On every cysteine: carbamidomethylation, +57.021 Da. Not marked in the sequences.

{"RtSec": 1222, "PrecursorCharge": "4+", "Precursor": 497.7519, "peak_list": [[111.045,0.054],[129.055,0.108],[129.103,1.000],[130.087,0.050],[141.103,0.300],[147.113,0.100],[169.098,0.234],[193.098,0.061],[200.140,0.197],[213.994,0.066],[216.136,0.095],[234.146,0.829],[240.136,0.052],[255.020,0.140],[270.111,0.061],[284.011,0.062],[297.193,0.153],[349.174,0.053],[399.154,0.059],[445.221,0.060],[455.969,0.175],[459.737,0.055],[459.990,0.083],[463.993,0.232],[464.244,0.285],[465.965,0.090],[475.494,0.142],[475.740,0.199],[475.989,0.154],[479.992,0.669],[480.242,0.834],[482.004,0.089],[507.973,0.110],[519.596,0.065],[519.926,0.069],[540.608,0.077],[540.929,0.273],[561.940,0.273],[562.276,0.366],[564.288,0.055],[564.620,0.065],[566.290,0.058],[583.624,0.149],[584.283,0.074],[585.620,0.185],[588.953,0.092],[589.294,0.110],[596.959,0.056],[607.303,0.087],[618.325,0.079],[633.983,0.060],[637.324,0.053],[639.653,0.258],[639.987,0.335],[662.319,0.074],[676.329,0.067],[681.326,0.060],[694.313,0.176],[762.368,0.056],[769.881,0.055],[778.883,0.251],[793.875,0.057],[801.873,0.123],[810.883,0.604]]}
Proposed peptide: APAKPGDEGKVEQGM[Oxidation]KDSK, 99%
Mods: oxidation on M15; Molecular formula: C82H138N24O31S; Monoisotopic mass: 1986.9681 Da; Matched intensity: 61%; Cleavages seen: 9 of 18; Source protein: Pleckstrin homology domain-containing family G member 5 (PLEKHG5, O94827); Location: 147-165; Taxon: Homo sapiens
Fragment assignments: 129.103 y1-H2O, 130.087 y1-NH3, 141.103 a2, 147.113 y1, 169.098 b2, 216.136 y2-H2O, 234.146 y2, 240.136 b3, 270.111 internal-PGD, 297.193 internal-PAK, 349.174 y3, 399.154 internal-PGDE, 479.992 y18^4, 480.242 y18^4 iso1, 540.929 y15^3, 583.624 y16^3, 585.620 b17^3, 607.303 y17^3, 639.653 y18^3, 639.987 y18^3 iso1, 676.329 y12^2, 681.326 y6, 778.883 y15-CH4SO^2, 801.873 y15-H2O^2, 810.883 y15^2

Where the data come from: The biological material was derived from Homo sapiens. The sample was digested using trypsin. Fragmentation was done with HCD.